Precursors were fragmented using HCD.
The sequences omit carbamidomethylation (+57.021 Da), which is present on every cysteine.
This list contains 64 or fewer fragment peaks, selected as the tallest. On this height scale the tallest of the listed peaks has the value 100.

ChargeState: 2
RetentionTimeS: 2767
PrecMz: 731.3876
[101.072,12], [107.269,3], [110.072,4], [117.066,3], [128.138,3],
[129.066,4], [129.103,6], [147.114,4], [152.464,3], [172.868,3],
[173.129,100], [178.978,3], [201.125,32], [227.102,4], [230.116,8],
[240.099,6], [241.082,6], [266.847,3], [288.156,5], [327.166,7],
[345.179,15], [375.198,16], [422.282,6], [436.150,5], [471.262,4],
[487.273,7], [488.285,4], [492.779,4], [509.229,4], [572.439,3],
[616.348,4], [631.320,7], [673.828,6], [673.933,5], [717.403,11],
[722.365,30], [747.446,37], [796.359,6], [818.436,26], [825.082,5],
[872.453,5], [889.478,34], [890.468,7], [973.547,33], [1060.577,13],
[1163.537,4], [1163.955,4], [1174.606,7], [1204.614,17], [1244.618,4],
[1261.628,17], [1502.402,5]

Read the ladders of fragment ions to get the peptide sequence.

Neutral mass 1460.761 Da (precursor m/z 731.3876, 2+).

Beginning at water plus a proton (19.018), read the y ions from the C-terminus:
y1 147.114: +128.096 = K
y3 375.198: +228.084 = a gap that fits M + P, or N + N (order open)
y4 488.285: +113.087 = L/I
y5 616.348: +128.063 = Q
y6 717.403: +101.055 = T
y7 818.436: +101.033 = T
y8 889.478: +71.042 = A
y ion 1174.606: +285.128 = a gap that fits E + R, or V + W (order open)
y ion 1261.628: +87.022 = S
Remainder from the last y ion to MH+: 200.14 = a gap, left open

b series | from N-terminus | start H+ (1.007):
b2 201.125: +200.118 = a gap that fits L/I + S, or T + V (order open)
b3 288.156: +87.031 = S

What the steps support is [gap 200.118]S[gap 285.128]ATTQL[gap 228.084]K; they leave the rest open. Mass does not tell L from I, so L stands for either.

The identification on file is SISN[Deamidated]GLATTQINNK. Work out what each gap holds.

The gap of 200.118 is SI, calculated 200.116.
The gap of 285.128 is N[Deamidated]GL, calculated 285.132.
The gap of 228.084 is NN, calculated 228.086.
The whole peptide comes to 1460.747 Da, against 1460.761 measured.

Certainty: 0.98
Peak assignments: 101.072 imm Q | 129.103 y1-H2O+ | 147.114 y1+ | 173.129 a2+ | 201.125 b2+ | 230.116 int TQ | 288.156 b3+ | 375.198 y3+ | 471.262 y4-NH3+ | 488.285 y4+ | 492.779 y9-H2O++ | 616.348 y5+ | 631.320 y12++ | 717.403 y6+ | 722.365 precursor-H2O++ | 818.436 y7+ | 872.453 y8-NH3+ | 889.478 y8+ | 1174.606 y11+ | 1244.618 y12-NH3+ | 1261.628 y12+